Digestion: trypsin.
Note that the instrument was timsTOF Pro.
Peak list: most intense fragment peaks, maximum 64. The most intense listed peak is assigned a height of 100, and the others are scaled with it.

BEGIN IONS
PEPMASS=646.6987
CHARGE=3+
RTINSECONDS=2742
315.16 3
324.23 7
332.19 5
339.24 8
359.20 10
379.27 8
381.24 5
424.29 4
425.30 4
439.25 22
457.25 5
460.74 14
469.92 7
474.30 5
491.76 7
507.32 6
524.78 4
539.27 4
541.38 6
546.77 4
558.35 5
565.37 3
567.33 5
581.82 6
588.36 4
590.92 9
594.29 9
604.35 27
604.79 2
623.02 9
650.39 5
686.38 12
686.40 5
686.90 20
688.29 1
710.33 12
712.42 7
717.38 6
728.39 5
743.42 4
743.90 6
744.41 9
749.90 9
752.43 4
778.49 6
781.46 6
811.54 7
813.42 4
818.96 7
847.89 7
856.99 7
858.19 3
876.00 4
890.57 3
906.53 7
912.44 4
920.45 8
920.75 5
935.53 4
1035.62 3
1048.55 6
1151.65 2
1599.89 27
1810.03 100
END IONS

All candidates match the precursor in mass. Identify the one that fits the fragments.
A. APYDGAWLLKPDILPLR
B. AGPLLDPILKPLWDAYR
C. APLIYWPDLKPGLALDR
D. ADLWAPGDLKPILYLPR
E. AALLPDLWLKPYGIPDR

B, namely AGPLLDPILKPLWDAYR. Matched b and y ions per candidate: 0 for A, 11 for B, 1 for C, 0 for D and 0 for E.

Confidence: 99%
Annotated peaks: {"int PLL": 324.23, "int LKP": 339.24, "y7^2+": 460.74, "y8^2+": 524.78, "b11^2+": 558.35, "y16^3+": 623.02, "y11^2+": 686.40, "y5": 710.33, "y12^2+": 743.90, "y14^2+": 856.99, "y7": 920.45, "y8": 1048.55, "y13": 1599.89, "y15": 1810.03}